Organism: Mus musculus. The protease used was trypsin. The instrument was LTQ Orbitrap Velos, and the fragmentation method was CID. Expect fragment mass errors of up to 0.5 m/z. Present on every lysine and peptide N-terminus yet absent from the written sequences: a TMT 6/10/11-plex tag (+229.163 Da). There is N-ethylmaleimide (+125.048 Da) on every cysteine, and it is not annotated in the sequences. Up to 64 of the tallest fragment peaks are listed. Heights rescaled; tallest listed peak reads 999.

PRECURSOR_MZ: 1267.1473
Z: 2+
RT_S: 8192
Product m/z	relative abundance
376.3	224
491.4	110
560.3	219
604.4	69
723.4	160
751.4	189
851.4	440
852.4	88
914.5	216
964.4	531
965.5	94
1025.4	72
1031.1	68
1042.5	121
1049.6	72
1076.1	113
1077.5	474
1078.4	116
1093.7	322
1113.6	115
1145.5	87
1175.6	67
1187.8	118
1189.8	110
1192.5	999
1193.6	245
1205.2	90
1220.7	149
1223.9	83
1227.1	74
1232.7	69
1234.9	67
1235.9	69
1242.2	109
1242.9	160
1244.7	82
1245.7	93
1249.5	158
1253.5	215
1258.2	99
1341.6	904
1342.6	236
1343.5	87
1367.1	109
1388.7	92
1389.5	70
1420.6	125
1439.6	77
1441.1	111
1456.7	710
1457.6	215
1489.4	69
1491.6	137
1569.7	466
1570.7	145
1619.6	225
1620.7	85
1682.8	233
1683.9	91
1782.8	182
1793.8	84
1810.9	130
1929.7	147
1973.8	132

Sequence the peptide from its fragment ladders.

With m/z 1267.1473 and charge 2+, the precursor has a neutral mass of 2532.280 Da.

With water plus a proton (19.018) as the starting point, the y ladder from the C-terminus reads:
y1 376.3: +357.3 = K(+229.16)
y2 491.4: +115.1 = D
y3 604.4: +113.0 = L/I
y4 751.4: +147.0 = F
y5 914.5: +163.1 = Y
y6 1042.5: +128.0 = Q
y7 1113.6: +71.1 = A
y8 1341.6: +228.0 = C(+125.05)
y9 1456.7: +115.1 = D
y10 1569.7: +113.0 = L/I
y11 1682.8: +113.1 = L/I
y12 1810.9: +128.1 = Q
y13 1973.8: +162.9 = Y
Intact peptide (MH+) less the final y ion: 559.5 = an unread stretch

Beginning at a proton (1.007), read the b ions from the N-terminus:
b? 560.3: +559.3 = an unread stretch
b? 723.4: +163.1 = Y
b? 851.4: +128.0 = Q
b? 964.4: +113.0 = L/I
b? 1077.5: +113.1 = L/I
b? 1192.5: +115.0 = D
b? 1420.6: +228.1 = C(+125.05)
b? 1491.6: +71.0 = A
b? 1619.6: +128.0 = Q
b? 1782.8: +163.2 = Y
b? 1929.7: +146.9 = F
From: last b ion; to: whole peptide (MH+ - H2O); difference: 585.6 = a gap consistent with C(+125.05) + K(+229.16)

What the steps support is (559.3 Da)YQLLDCAQYFLDK; they leave the rest open. Read L as L or I.

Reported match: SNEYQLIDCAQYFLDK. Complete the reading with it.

- (+229.16)-SNE: calculated 559.280, observed 559.3
Whole peptide: calculated 2532.261 Da, measured 2532.280.

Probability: 0.99
What each peak is: y1 = 376.3; y2 = 491.4; y3 = 604.4; y4 = 751.4; y5 = 914.5; y6 = 1042.5; y7 = 1113.6; y8 = 1341.6; y9 = 1456.7; y10 = 1569.7; y11 = 1682.8; y12 = 1810.9; y13 = 1973.8; b3 = 560.3; b4 = 723.4; b5 = 851.4; b6 = 964.4; b7 = 1077.5; b8 = 1192.5; b9 = 1420.6; b10 = 1491.6; b11 = 1619.6; b12 = 1782.8; b13 = 1929.7; y6-17 = 1025.4; y9-17 = 1439.6; y12-17 = 1793.8; b8-17 = 1175.6; a7 = 1049.6; parent-18(2+) = 1258.2; b5 iso1 = 852.4; b6 iso1 = 965.5; b7 iso1 = 1078.4; b8 iso1 = 1193.6; y8 iso1 = 1342.6; y9 iso1 = 1457.6; y10 iso1 = 1570.7; b11 iso1 = 1620.7; y11 iso1 = 1683.9